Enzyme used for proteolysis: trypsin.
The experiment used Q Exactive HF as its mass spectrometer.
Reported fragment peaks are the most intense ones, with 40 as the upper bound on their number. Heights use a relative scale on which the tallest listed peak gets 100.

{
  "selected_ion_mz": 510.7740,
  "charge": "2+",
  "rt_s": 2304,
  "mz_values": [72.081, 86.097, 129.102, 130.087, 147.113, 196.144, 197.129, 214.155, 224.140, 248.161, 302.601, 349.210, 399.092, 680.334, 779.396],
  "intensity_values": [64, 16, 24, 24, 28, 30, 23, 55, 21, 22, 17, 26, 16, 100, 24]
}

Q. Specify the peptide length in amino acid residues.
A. 9 amino acid residues.

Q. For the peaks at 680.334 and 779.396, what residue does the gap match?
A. Difference 99.062, in line with valine (V) (residue mass 99.068).

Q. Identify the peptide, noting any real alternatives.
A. QLVAEMTTK - very strong, 99%

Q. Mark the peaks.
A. 147.11: y1 +K | 248.16: y2 +T | 349.21: y3 +T | 680.33: y6 +AEM | 779.40: y7 +V | 129.10: y1-18 | 130.09: y1-17 | 224.14: b2-18 | 214.16: a2 | 72.08: V immonium | 86.10: L/I immonium

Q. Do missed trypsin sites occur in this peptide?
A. No missed sites.

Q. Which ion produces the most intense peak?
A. m/z 680.334 corresponds to y6, i.e. the last 6 residues (AEMTTK), charge 1+.